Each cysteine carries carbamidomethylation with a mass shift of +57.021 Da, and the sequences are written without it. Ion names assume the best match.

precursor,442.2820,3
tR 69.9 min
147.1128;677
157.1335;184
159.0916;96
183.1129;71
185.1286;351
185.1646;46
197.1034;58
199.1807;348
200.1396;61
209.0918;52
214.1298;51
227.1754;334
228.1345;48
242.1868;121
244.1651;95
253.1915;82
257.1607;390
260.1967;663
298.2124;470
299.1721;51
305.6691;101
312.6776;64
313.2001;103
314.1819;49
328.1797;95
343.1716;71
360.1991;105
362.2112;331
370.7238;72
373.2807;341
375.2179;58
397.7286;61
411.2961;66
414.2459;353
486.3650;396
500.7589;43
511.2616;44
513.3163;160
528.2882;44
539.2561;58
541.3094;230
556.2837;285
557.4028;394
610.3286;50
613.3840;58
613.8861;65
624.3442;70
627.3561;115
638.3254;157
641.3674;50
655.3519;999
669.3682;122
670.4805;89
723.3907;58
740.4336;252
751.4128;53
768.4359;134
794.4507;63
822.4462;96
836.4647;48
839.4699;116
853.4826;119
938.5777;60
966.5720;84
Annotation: y1 +K = 147.11, y2 +L = 260.20, y3 +L = 373.28, y4 +L = 486.37, y5 +A = 557.40, y6 +L = 670.48, y11++ = 613.38, b3 +VGR = 313.20, b5 +EV = 541.31, b6 +N = 655.35, b6++ = 328.18, b7 +L = 768.44, b8 +A = 839.47, y2-H2O = 242.19, b6-NH3 = 638.33, b7-NH3 = 751.41, b8-NH3 = 822.45, a5 = 513.32, a6 = 627.36, LA-CO internal = 157.13, LA internal = 185.13, LL-CO internal = 199.18, NL-CO internal = 200.14, GR internal = 214.13, LL internal = 227.18, NL internal = 228.13, LAL internal = 298.21, NLA internal = 299.17, GRE internal = 343.17, LALL internal = 411.30, y11++ isotope = 613.89
Proposed sequence: VGREVNLALLLK, 0.99
Modifications: none; Error: +0.3 ppm; Bond coverage: 9 of 11; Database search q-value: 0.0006; From protein: protein-glutamine gamma-glutamyltransferase (TGM3, F6YMM5); Position in protein: 496-507; Organism: Equus caballus; Neutral mass: 1323.824 Da; Specificity: one end was not made by the enzyme; Order not shown by the fragments: G2-R3, E4-V5

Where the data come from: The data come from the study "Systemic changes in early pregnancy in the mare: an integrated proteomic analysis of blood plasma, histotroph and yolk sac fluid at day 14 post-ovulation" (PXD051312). Organism(s): Equus caballus. The proteins had been digested by trypsin. The peptide ions were fragmented by HCD.